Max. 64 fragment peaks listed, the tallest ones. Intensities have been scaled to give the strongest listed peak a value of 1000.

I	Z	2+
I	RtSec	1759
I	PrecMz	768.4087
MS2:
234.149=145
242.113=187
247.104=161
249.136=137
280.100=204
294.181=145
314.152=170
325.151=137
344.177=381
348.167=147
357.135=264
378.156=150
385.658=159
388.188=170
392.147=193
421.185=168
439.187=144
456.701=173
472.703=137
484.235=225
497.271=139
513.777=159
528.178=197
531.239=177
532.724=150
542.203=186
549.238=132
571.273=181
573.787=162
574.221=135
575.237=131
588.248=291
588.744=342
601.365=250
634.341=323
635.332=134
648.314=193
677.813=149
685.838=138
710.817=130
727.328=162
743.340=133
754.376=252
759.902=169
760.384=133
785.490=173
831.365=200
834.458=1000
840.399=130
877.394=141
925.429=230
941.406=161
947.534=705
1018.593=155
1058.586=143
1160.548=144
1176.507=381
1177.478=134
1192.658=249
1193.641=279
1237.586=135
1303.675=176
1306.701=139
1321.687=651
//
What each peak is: 634.341 y6 | 834.458 y8 | 947.534 y9 | 1018.593 y10 | 1192.658 y12 | 1321.687 y13 | 344.177 b3 | 1303.675 y13-18 | 571.273 b6-18 | 759.902 precursor-17^2
Assignment: TLESSAISLDGTLTK, highly likely
Modifications: none | Theoretical neutral mass: 1534.8090 Da | Precursor mass error: -4.0 ppm | Share of listed intensity explained: 30% | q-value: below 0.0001 | Source protein: Nesprin-1 (Syne1, Q6ZWR6) | Organism: Mus musculus | Neutral mass: 1534.803 Da | Order not shown by the fragments: T1-L2, S8-L9, D10-K15

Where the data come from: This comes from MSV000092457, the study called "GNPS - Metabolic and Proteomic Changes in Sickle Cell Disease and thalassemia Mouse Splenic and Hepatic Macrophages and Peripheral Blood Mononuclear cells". Material from Mus musculus was analysed. Conditions of this sample: material: spleen macrophages; health: beta-thalassemia; genotype: Hbbth3/+ (heterozygous beta1/beta2 globin deletion). Proteins were proteolysed with trypsin. Instrument | timsTOF Pro 2.